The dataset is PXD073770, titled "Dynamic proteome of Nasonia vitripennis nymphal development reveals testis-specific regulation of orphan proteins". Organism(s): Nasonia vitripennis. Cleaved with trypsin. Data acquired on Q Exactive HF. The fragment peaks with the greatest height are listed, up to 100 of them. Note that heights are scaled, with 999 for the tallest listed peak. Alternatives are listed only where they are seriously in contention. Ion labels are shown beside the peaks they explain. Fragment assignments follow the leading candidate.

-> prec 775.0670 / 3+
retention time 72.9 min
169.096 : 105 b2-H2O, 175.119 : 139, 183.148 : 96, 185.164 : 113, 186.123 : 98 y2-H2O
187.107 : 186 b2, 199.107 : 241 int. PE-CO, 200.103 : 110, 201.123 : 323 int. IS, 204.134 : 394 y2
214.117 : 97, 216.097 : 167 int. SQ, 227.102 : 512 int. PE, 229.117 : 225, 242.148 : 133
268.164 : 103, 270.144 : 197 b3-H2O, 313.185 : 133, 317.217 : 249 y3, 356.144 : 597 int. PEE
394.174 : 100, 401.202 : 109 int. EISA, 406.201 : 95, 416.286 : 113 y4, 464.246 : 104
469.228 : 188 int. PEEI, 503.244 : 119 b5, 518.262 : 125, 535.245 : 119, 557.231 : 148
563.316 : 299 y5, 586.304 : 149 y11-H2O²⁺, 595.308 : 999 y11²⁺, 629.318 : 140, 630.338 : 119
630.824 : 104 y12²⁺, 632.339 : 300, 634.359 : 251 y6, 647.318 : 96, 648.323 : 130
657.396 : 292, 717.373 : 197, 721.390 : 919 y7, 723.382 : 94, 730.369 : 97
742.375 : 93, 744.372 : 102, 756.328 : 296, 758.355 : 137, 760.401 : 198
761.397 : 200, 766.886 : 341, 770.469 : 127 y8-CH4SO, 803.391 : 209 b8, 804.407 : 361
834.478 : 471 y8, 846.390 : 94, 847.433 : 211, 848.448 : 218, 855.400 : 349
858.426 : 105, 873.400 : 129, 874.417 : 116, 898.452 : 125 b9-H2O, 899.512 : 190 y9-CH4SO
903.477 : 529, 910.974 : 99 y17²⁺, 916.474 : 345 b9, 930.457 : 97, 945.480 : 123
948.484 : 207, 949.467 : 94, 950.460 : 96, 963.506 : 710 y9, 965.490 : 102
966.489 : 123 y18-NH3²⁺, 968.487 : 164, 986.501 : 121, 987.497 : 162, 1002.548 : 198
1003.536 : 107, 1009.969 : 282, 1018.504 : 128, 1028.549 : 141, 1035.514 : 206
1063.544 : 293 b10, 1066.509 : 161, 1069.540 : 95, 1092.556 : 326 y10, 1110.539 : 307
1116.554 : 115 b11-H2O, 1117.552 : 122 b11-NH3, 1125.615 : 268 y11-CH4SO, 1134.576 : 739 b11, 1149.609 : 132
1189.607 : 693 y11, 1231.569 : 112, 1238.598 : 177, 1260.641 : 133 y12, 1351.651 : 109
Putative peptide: VSTSQGDKIFAPEEISAM(+15.99)VLGK [99%]
PTMs: oxidation on M18; Formula: C101H167N25O35S; Monoisotopic mass: 2322.1777 Da; Intensity explained: 53%; Observed mass: 2322.179 Da